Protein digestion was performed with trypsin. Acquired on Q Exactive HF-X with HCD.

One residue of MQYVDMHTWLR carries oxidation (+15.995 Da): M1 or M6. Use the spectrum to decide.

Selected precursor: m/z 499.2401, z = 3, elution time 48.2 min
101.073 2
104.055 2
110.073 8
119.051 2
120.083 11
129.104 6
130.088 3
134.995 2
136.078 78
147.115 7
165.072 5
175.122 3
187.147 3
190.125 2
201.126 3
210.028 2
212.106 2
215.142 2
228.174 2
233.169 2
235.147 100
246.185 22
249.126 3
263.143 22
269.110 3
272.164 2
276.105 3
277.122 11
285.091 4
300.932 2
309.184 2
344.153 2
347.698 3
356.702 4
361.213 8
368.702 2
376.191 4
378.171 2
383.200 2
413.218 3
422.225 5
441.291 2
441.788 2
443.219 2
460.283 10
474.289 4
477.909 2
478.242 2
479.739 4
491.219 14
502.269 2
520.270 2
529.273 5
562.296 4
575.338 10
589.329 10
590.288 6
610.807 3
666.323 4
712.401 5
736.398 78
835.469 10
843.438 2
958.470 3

Judged by y6++ at 422.225, y7++ at 479.739 and y8++ at 529.273, the fit is to M1 and not to M6. The modified site is M1, giving M[Oxidation]QYVDMHTWLR.

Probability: 99%
Ion assignments: {"y1": 175.12, "y3": 474.29, "y4": 575.34, "y5": 712.40, "y5++": 356.70, "y6": 843.44, "y6++": 422.23, "y7": 958.47, "y7++": 479.74, "y8++": 529.27, "y9++": 610.81, "b2": 276.11, "y5-H2O++": 347.70, "y6-H2O++": 413.22, "y8-H2O++": 520.27, "y10-NH3++": 666.32, "b2-CH4SO": 212.11, "precursor-CH4SO+++": 477.91, "int. YVD": 378.17, "imm(Q)": 101.07, "imm(M)": 104.06, "imm(H)": 110.07, "imm(Y)": 136.08, "precursor-CH4SO+++ 13C": 478.24}
Likely also present: YVFEVDVK, 2+, precursor 499.77. Ions: y1 147.12, y2 246.19, b2 263.14, y3 361.21, y4 460.28, y5 589.33, y6 736.40, y7 835.47